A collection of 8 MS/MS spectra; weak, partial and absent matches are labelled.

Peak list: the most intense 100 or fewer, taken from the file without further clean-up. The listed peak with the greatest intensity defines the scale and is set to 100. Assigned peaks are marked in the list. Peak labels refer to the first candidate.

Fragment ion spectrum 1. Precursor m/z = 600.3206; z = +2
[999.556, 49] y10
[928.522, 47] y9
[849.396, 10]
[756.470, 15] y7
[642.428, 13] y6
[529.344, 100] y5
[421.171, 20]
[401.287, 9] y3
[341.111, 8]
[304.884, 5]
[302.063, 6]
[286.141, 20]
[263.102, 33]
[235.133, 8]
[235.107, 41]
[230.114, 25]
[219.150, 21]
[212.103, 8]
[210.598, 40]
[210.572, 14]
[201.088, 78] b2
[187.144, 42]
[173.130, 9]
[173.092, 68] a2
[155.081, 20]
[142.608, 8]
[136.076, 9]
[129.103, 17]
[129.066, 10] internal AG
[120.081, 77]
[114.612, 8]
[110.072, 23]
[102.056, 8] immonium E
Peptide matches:
1. AEAGDNIGALLR [0.99]
Cleavages seen: 6 of 11
Protein's organism: Bacillus subtilis
Peptide ends: one end was not made by the enzyme

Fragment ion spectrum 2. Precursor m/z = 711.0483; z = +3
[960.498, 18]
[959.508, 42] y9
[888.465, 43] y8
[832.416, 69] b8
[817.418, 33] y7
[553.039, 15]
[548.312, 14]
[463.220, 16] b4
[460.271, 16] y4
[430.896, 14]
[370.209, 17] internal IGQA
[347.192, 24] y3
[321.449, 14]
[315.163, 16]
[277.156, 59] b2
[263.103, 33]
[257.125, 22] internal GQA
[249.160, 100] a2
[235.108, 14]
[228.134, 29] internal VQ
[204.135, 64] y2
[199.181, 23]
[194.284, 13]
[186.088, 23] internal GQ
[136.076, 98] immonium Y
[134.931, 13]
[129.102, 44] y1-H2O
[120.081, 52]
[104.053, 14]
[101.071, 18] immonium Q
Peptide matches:
1. LYEGIGQAIVQAADEILE[Methyl]GK [0.40]

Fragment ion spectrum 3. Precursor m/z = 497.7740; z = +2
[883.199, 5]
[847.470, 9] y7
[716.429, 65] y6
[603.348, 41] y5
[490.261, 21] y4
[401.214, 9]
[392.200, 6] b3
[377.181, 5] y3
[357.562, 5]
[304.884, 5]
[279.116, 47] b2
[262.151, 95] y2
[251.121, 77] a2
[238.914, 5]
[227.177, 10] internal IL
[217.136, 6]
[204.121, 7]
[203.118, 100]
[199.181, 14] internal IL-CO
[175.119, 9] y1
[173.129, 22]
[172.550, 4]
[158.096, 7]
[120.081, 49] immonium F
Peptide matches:
1. FMILLDSR [0.99]
Cleavages seen: 7 of 7
Protein's organism: Bacillus subtilis
Peptide ends: one end was not made by the enzyme

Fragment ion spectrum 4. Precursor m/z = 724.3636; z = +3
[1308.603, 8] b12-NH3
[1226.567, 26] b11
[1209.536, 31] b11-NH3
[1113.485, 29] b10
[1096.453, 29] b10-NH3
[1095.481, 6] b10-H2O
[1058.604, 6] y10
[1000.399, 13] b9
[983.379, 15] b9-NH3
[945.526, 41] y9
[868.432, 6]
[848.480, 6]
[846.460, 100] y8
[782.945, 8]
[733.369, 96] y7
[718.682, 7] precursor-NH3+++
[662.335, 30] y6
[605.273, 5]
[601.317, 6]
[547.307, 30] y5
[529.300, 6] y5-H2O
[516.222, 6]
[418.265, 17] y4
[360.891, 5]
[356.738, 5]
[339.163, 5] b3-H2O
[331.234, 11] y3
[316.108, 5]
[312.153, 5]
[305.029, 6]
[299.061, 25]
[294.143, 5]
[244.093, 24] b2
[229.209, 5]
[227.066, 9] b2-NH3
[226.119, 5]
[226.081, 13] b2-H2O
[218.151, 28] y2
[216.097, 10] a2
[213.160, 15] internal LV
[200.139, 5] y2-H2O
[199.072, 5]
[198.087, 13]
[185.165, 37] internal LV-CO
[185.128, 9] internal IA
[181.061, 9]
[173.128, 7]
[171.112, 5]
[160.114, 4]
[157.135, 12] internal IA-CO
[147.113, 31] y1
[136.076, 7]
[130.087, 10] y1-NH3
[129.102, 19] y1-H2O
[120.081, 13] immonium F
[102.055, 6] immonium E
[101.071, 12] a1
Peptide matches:
1. QDLSQFGDSLLVIADESLAK with a sodium ion in place of a proton (+21.982 Da) (unlocalised) [0.90]
Protein's organism: Bacillus subtilis

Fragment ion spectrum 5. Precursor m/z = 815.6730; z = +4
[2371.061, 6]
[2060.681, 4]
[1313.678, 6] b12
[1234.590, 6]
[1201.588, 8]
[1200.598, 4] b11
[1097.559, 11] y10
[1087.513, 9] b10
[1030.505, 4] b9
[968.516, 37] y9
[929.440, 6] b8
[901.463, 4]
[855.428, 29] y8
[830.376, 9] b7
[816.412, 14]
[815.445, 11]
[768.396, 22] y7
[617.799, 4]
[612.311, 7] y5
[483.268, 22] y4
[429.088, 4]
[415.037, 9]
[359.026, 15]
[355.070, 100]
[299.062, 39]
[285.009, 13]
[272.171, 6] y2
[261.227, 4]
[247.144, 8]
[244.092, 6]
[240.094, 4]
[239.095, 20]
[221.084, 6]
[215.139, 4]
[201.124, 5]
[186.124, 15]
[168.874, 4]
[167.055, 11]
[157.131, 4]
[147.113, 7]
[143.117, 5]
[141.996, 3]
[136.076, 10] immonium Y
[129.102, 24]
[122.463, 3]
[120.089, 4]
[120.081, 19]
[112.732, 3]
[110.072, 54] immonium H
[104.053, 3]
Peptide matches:
1. RN[Ammonia-loss]GLYDQVTGILKEEGAVVHELSGVEPNPR [0.30]
2. RNGLYDQ[Ammonia-loss]VTGILKEEGAVVHELSGVEPNPR [0.05]

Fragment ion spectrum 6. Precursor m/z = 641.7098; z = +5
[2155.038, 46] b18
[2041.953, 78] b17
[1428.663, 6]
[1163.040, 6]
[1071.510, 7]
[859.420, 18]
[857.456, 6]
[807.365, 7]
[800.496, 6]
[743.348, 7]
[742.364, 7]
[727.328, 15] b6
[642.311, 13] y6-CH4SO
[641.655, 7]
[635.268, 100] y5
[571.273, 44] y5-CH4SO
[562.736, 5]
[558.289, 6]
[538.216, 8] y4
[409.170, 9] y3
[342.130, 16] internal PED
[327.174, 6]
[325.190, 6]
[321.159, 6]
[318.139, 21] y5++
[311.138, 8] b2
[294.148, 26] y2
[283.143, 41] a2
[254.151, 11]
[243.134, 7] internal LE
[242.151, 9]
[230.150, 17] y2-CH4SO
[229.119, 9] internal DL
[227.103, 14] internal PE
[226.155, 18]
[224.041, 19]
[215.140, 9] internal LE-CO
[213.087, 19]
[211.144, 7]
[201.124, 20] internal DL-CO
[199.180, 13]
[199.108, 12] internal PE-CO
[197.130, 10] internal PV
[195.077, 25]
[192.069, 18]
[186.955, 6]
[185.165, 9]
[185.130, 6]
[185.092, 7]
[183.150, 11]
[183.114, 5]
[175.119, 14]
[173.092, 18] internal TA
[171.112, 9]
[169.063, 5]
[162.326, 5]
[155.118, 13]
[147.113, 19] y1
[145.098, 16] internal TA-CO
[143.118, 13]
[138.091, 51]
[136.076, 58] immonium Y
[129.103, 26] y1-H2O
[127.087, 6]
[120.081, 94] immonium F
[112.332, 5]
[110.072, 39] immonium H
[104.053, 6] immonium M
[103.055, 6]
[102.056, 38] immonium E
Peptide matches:
1. FYAAHHPFTMPVREDLELIETAPEDM[Oxidation]K picked at isotope +1 [0.90]
Cleavages seen: 9 of 26
Protein's organism: Bacillus subtilis

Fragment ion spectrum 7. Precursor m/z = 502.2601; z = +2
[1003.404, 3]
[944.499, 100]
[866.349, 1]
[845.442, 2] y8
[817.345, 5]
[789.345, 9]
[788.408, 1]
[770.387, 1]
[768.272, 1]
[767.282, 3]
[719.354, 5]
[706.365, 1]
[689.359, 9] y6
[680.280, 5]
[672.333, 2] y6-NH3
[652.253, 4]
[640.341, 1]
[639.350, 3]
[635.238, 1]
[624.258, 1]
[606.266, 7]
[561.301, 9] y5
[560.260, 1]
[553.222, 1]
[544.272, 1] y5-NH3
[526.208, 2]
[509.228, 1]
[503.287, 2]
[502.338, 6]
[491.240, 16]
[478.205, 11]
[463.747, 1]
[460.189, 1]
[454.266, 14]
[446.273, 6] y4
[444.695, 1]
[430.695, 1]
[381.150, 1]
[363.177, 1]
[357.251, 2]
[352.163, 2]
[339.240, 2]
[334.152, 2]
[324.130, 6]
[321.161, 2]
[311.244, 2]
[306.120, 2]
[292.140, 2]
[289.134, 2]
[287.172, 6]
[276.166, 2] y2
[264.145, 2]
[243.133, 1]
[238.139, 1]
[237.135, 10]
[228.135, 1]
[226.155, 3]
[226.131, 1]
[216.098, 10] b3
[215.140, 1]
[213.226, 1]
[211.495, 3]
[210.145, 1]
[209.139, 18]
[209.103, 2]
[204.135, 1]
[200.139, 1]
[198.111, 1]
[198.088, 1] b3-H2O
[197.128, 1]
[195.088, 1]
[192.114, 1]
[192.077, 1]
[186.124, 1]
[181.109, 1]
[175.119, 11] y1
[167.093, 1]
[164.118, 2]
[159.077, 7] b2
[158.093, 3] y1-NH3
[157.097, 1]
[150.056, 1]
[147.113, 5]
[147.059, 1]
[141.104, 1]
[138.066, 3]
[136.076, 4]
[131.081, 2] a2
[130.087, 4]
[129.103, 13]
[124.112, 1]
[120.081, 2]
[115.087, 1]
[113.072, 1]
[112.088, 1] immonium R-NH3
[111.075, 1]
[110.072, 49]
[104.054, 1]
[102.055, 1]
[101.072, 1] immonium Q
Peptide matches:
1. TGGVQN[Deamidated]GITR [0.99]
Cleavages seen: 7 of 9
Protein's organism: Bacillus subtilis

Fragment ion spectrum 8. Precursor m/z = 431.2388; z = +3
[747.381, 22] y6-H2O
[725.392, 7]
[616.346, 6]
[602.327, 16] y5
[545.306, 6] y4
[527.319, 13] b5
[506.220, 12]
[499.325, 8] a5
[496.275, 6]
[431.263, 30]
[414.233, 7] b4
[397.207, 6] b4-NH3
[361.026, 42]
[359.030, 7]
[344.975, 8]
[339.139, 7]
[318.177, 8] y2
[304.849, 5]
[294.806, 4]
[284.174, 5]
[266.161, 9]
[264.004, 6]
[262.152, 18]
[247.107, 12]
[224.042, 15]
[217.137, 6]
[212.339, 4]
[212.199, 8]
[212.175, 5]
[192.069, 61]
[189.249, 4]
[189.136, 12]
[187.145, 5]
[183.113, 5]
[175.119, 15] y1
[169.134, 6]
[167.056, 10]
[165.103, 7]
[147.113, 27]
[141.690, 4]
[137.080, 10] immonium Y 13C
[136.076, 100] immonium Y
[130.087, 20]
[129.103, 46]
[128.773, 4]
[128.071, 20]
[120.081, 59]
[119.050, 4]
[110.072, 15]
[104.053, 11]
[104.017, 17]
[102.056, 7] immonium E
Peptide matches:
1. KVEGIYGNIE[Methyl]R [0.90]
Cleavages seen: 6 of 10
Protein's organism: Bacillus subtilis

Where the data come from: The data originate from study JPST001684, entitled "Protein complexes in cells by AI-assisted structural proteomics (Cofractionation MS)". Sampled organism(s): Bacillus subtilis subsp. subtilis str. 168. The enzyme used for digestion was trypsin. Measured on Q Exactive.